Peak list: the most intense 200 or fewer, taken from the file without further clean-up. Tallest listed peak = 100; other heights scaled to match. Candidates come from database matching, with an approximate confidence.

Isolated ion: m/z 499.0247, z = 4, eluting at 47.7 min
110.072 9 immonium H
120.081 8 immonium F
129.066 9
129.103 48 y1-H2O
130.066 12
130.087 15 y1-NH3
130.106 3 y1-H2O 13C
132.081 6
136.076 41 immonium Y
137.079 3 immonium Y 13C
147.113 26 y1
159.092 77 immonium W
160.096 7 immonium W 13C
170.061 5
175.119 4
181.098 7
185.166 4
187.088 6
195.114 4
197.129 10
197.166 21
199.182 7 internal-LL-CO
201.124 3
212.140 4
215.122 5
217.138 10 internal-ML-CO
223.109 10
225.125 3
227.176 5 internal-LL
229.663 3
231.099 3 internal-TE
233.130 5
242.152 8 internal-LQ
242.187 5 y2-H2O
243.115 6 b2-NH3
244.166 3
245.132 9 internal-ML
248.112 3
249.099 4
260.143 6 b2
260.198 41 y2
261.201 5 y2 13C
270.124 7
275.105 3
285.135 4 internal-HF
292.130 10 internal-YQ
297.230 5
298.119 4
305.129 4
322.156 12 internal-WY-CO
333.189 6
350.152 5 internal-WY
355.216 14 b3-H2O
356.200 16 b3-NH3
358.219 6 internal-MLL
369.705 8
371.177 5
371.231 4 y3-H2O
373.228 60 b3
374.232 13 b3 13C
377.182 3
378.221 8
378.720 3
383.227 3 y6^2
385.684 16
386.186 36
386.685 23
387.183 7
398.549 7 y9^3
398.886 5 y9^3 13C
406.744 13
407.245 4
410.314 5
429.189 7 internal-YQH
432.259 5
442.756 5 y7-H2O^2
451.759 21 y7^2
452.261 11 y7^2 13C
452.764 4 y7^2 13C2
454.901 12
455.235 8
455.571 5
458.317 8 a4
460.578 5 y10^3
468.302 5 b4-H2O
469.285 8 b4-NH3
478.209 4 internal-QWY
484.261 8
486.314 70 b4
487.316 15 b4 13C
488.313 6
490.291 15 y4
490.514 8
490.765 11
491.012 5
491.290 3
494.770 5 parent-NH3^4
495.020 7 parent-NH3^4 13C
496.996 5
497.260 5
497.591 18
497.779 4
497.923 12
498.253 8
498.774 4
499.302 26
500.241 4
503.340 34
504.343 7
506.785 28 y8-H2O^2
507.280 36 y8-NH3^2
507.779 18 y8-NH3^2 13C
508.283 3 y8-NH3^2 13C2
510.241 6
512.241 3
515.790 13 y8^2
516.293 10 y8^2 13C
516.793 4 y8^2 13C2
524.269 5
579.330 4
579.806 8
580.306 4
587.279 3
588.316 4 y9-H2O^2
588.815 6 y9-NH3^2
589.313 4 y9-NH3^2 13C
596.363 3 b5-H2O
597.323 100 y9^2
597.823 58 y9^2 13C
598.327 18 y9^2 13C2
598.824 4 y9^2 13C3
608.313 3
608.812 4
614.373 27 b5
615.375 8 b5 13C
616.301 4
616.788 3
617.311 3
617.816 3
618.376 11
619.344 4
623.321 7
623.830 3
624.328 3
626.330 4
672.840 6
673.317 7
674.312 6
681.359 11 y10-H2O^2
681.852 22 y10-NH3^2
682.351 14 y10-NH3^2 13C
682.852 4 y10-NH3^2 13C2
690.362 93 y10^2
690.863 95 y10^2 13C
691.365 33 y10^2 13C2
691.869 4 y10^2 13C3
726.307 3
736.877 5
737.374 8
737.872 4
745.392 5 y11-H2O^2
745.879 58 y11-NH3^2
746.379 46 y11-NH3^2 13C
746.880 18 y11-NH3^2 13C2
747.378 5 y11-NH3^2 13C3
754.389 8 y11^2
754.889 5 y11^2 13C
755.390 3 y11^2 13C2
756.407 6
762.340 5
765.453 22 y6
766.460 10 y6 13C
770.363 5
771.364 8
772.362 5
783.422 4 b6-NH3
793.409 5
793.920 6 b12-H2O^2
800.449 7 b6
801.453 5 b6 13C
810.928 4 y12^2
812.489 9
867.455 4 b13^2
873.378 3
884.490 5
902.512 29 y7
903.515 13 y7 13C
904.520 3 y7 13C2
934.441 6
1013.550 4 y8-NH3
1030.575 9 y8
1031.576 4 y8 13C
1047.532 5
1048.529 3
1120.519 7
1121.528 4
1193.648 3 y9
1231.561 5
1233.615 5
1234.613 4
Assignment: KMLLQWYQHFKTELK
Match confidence: 99%
Alternative assignments: none
Molecular formula: C95H145N23O22S; Calculated mass: 1992.0655 Da; Mass error: +2.1 ppm; Matched intensity: 69%; Species: Homo sapiens; Neutral mass: 1992.070 Da; Residues whose order the peaks leave open: K1-M2, F10-K11, T12-E13

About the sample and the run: The sample under study is from Homo sapiens. Digest: trypsin. Fragmentation: HCD.